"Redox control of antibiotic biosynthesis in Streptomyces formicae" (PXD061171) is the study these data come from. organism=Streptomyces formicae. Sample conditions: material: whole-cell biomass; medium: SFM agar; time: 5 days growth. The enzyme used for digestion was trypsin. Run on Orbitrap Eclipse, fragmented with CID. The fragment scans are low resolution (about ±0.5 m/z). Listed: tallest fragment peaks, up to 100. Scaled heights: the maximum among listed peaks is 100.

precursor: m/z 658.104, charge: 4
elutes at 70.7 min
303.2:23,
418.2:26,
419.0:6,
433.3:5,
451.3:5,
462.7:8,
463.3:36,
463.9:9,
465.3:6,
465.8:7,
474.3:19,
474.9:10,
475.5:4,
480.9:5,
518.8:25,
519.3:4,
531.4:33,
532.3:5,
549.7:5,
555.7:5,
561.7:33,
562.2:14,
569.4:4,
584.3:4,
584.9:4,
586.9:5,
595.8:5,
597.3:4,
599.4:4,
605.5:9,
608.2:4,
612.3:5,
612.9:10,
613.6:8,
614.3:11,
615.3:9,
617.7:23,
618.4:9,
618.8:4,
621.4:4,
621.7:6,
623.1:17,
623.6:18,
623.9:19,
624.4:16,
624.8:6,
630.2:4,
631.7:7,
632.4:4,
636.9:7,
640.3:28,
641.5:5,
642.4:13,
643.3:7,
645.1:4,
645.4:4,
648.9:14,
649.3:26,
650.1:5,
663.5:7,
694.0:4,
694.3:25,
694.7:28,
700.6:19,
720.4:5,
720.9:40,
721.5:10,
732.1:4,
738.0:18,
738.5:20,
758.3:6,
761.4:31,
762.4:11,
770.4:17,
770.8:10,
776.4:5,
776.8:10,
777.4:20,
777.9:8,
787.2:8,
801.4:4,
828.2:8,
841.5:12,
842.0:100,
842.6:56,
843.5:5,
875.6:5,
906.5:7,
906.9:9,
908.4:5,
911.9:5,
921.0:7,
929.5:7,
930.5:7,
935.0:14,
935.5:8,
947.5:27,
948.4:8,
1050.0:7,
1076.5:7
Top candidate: (+304.21)-STK(+304.21)PTTTDLEWTELDQR
Conf.: very high
Formula: C102[13C]14H187N25[15N]4O39
Calculated monoisotopic mass: 2628.3892 Da
Explained intensity: 35%
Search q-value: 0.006
From protein: Transketolase (KY5_1859, A0A291Q5W8)
Residues: 2-18
Organism: Streptomyces formicae
Precursor neutral mass: 2628.387 Da
Peak identities: y2 at 303.2 | y3 at 418.2 | y4 at 531.4 | y6 at 761.4 | y7 at 947.5 | y7++ at 474.3 | y8 at 1076.5 | b3++ at 463.3 | b6++ at 612.9 | b8++ at 720.9 | b9++ at 777.4 | b10++ at 842.0 | b11++ at 935.0 | b13++ at 1050.0 | y7-H2O at 929.5 | a2 at 465.3 | y3 M+1 at 419.0 | y4 M+1 at 532.3 | y6 M+1 at 762.4 | y7 M+1 at 948.4